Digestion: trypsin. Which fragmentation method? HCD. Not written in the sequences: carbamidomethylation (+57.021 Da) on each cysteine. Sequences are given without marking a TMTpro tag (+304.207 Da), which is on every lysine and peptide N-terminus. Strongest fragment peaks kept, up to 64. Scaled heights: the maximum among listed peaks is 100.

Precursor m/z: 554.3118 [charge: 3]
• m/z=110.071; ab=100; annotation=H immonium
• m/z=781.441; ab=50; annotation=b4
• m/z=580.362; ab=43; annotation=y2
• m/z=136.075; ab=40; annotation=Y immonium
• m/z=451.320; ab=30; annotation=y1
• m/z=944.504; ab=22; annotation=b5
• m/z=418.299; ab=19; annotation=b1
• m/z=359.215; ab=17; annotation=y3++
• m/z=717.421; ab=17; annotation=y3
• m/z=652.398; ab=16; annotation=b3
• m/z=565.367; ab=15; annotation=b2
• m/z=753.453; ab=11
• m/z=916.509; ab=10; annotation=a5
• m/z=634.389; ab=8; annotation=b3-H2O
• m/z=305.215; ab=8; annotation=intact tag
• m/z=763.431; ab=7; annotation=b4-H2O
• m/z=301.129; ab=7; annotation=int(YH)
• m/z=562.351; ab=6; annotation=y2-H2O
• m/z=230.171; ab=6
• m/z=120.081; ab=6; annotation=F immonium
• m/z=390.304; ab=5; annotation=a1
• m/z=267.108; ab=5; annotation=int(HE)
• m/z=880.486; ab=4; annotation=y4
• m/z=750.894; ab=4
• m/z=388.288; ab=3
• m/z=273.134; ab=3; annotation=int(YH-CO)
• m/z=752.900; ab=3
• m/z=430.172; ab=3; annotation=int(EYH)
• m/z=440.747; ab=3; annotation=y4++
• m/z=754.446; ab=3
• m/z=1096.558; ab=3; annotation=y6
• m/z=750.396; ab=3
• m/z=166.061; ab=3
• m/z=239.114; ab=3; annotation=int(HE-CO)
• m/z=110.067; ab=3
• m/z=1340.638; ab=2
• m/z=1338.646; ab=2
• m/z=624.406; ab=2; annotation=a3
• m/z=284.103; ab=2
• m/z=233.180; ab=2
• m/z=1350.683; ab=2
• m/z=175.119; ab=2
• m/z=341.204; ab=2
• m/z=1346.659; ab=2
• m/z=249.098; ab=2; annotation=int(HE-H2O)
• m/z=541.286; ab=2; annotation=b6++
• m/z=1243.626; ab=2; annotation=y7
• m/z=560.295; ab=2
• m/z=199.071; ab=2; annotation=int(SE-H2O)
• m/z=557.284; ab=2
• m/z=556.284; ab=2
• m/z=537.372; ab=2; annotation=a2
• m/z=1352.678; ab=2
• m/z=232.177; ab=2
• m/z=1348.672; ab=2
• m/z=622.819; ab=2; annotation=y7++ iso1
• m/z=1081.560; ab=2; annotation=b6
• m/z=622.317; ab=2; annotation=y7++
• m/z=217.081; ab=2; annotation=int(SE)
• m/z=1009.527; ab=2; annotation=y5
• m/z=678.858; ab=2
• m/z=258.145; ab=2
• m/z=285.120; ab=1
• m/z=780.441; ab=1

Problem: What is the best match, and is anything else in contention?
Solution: LFSEYHEK
Estimated probability: 0.99
Lower-ranked matches: n/a